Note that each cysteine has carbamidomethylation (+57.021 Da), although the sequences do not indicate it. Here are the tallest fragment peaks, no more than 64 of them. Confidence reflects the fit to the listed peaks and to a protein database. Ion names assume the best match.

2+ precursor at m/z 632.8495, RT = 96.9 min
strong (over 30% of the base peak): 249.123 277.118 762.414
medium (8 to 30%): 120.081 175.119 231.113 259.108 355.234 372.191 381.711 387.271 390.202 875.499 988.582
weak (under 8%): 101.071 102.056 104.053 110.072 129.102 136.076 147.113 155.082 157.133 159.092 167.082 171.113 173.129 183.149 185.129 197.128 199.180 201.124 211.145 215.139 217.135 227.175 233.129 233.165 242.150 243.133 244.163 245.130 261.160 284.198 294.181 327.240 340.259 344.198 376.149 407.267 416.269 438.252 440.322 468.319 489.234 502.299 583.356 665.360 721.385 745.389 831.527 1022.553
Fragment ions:
a1	102.056
F immonium	120.081
Y immonium	136.076
y1	175.119
LP-CO internal	183.149
IL-CO internal	199.180
LP internal	211.145
IL internal	227.175
FI-CO internal	233.165
a2	249.123
b2-H2O	259.108
FI internal	261.160
b2	277.118
b3-H2O	372.191
PYD internal	376.149
y6²⁺	381.711
y3	387.271
b3	390.202
y7²⁺	438.252
LPYD internal	489.234
y4	502.299
y5	665.360
b6-H2O	745.389
y6	762.414
y7	875.499
y8	988.582
Rank 1: EFILPYDIVR (confidence 99%)
Modifications: none
Chemical formula: C61H93N13O16
Calculated mass: 1263.6863 Da
Precursor error: -1.5 ppm
Share of listed intensity explained: 76%
Bonds covered: 7 of 9
Precursor neutral mass: 1263.684 Da

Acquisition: The sample under study is from Methylocystis hydrogenophila. Cell pellets lysed by sonication in 2% sodium deoxycholate with TCEP at 95 °C, alkylated with iodoacetamide, digested with LysC and trypsin, SDC removed with TFA, C18 desalted; label-free LC-MS/MS on Q Exactive. Sample conditions: strain: SC2; material: cells. The proteins underwent trypsin digestion. Measurements were performed with Q Exactive as the instrument.